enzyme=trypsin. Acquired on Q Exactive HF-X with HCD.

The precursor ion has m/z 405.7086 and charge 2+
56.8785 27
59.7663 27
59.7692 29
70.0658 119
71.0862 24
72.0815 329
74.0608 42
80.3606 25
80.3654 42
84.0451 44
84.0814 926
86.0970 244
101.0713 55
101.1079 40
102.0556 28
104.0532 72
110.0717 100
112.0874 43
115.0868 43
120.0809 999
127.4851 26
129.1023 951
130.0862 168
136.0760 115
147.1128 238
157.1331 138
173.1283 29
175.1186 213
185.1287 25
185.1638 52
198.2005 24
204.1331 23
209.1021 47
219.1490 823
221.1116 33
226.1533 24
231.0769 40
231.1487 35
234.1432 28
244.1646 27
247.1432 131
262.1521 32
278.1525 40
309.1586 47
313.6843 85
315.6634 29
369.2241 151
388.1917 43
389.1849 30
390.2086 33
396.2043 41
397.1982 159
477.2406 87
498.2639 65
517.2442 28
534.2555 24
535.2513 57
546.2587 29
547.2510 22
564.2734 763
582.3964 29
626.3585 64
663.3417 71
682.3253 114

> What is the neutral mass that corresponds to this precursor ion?
The neutral mass is 809.403 Da, from (m/z − 1.00728) × 2.

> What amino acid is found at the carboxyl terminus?
R, that is, arginine.

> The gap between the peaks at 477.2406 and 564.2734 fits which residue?
They sit 87.0328 apart, and that matches serine (S) (residue mass 87.0320).

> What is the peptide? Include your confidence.
FVSSSQR
Match confidence: 98%

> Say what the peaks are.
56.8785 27 unassigned
59.7663 27 unassigned
59.7692 29 unassigned
70.0658 119 unassigned
71.0862 24 unassigned
72.0815 329 Imm-V
74.0608 42 unassigned
80.3606 25 unassigned
80.3654 42 unassigned
84.0451 44 Imm-Q-NH3
84.0814 926 unassigned
86.0970 244 unassigned
101.0713 55 Imm-Q
101.1079 40 unassigned
102.0556 28 unassigned
104.0532 72 unassigned
110.0717 100 unassigned
112.0874 43 Imm-R-NH3
115.0868 43 unassigned
120.0809 999 Imm-F
127.4851 26 unassigned
129.1023 951 unassigned
130.0862 168 unassigned
136.0760 115 unassigned
147.1128 238 unassigned
157.1331 138 unassigned
173.1283 29 unassigned
175.1186 213 y1
185.1287 25 unassigned
185.1638 52 unassigned
198.2005 24 unassigned
204.1331 23 unassigned
209.1021 47 unassigned
219.1490 823 a2
221.1116 33 unassigned
226.1533 24 unassigned
231.0769 40 unassigned
231.1487 35 unassigned
234.1432 28 unassigned
244.1646 27 unassigned
247.1432 131 b2
262.1521 32 unassigned
278.1525 40 unassigned
309.1586 47 unassigned
313.6843 85 unassigned
315.6634 29 unassigned
369.2241 151 unassigned
388.1917 43 unassigned
389.1849 30 unassigned
390.2086 33 y3
396.2043 41 unassigned
397.1982 159 precursor-NH3++
477.2406 87 y4
498.2639 65 unassigned
517.2442 28 unassigned
534.2555 24 unassigned
535.2513 57 unassigned
546.2587 29 y5-H2O
547.2510 22 y5-NH3
564.2734 763 y5
582.3964 29 unassigned
626.3585 64 unassigned
663.3417 71 y6
682.3253 114 unassigned

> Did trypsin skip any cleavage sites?
Zero.

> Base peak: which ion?
The peak at m/z 120.0809 is the ion Imm-F, which here means the immonium ion of phenylalanine.